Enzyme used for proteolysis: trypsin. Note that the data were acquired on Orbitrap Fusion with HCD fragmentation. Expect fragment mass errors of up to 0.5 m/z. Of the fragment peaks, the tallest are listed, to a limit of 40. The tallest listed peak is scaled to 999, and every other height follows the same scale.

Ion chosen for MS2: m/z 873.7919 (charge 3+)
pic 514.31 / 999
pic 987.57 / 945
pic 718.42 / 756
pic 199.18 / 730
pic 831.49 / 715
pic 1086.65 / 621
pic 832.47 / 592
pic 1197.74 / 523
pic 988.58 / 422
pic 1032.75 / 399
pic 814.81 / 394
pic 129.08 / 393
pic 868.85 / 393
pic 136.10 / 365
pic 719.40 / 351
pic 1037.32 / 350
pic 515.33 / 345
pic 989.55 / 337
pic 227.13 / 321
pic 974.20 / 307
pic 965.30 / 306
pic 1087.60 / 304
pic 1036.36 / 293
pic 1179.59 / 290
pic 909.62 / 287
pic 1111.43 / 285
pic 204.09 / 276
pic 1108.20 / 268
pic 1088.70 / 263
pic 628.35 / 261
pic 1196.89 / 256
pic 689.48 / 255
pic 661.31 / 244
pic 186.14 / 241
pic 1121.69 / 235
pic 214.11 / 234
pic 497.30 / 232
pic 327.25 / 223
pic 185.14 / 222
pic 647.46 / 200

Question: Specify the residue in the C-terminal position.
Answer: Lysine (K)

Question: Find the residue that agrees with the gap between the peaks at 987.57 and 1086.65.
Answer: A residue mass of 99.07, that of valine (V), matches the observed gap of 99.08.

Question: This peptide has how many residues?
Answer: Residues: 25.

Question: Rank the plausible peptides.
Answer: LLGDFQQSCGKDIQVGVIGFPNVGK
Certainty: 0.99

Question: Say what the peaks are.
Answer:
mz,ion
514.31,y(5)+
987.57,y(10)+
718.42,y(7)+
199.18,a(2)+
831.49,y(8)+
1086.65,y(11)+
988.58,y(10)+ isotope
814.81,y(16)++
129.08,y(1)-H2O+
719.40,y(7)+ isotope
1037.32,y(20)++
515.33,y(5)+ isotope
227.13,b(2)+
1087.60,y(11)+ isotope
909.62,y(18)++
1111.43,y(21)++
204.09,y(2)+
1196.89,y(23)++
661.31,y(6)+
186.14,y(2)-H2O+
497.30,y(5)-NH3+